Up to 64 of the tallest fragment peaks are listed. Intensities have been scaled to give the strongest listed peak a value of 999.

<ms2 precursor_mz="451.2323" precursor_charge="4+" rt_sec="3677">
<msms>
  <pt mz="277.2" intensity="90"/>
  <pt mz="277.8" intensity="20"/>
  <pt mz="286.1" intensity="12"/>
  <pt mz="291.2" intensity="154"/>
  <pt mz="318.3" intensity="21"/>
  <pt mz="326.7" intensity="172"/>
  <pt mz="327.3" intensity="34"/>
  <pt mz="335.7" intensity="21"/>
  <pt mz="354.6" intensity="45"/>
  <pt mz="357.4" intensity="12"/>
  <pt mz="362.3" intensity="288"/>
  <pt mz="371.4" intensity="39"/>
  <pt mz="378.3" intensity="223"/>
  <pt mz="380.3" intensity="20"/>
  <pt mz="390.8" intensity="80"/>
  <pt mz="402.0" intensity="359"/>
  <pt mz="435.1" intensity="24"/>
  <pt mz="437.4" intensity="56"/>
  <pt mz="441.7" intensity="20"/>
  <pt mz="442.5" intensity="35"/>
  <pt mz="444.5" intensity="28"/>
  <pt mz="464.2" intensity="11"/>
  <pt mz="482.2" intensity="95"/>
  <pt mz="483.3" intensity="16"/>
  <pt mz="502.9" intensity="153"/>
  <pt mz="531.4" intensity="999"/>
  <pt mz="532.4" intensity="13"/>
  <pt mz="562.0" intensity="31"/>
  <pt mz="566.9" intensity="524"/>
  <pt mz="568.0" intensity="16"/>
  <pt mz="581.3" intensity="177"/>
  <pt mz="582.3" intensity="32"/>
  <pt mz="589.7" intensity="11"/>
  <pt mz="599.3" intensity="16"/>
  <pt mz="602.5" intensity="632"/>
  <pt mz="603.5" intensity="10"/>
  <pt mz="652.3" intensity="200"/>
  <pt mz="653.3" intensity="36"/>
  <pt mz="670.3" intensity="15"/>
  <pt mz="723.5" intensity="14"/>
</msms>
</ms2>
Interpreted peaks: 362.3 is b8-H2O++ | 371.4 is b8++ | 378.3 is y10+++ | 390.8 is b9-H2O++ | 402.0 is y11+++ | 435.1 is y12+++ | 437.4 is y7++ | 482.2 is b5-H2O | 483.3 is b5-H2O 13C | 502.9 is y8++ | 531.4 is y4 or y9++ | 566.9 is y10++ | 581.3 is b6-H2O | 602.5 is y11++ | 652.3 is b7-H2O or y12++
Suggested sequence: EGNKAVAAGMNPMDLKR (99%)
Modifications: none; Mass error: +1.5 ppm; Matched intensity: 81%; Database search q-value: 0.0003; Measured neutral mass: 1800.900 Da; Order not fixed by the main ion series: E1-A5, N11-R17

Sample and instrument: Protease used: trypsin. Fragment spectra were generated by CID and measured on LTQ Orbitrap. Low-resolution MS/MS; allow 0.5 m/z on fragment masses.